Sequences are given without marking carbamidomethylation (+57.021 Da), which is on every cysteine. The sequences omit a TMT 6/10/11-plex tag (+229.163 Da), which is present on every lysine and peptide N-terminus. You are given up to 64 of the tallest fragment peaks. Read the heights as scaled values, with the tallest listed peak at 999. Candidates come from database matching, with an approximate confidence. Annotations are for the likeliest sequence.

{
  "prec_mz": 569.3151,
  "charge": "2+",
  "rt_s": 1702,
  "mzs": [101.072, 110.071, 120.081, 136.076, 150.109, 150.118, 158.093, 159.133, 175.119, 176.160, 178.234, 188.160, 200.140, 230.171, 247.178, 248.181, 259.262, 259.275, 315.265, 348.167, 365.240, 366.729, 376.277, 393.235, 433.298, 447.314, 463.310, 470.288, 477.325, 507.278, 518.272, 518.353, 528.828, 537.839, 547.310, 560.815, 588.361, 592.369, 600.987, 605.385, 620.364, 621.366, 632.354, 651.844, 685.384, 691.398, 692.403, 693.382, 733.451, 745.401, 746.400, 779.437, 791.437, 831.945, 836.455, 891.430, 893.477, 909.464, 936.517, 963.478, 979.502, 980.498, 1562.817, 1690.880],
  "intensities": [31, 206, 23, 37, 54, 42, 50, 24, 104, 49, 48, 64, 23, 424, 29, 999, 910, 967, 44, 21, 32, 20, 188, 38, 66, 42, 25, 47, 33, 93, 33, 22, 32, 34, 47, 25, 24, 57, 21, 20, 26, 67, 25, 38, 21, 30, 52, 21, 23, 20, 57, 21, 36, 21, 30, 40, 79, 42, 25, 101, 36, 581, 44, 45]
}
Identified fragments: y1 = 175.119, y6 = 518.272, y8 = 745.401, b1 = 393.235, b2 = 507.278, b3 = 620.364, b4 = 691.398, y1-17 = 158.093, a1 = 365.240, a3 = 592.369, imm Y = 136.076, cleaved tag = 230.171
First choice: YNIASGGAR (prob. 0.90)
Elemental formula: C46[13C]4H81N14[15N]O15
Intensity explained: 14%
Bond coverage: 5 of 8
Protein match: Penicillin-binding protein 1A/1B (ponA, P39793)
Position in protein: 587-595
Protein's organism: Bacillus subtilis
Residues the ladder does not order: S5-A8

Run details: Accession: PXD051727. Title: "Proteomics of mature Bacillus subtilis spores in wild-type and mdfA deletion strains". Sampled organism(s): Bacillus subtilis PY79. Sample details: strain: PY79; material: mature spores; extract: high pH reversed-phase peptide fraction; fraction: 7. Digestion protease: trypsin. Note that the instrument was Orbitrap Fusion.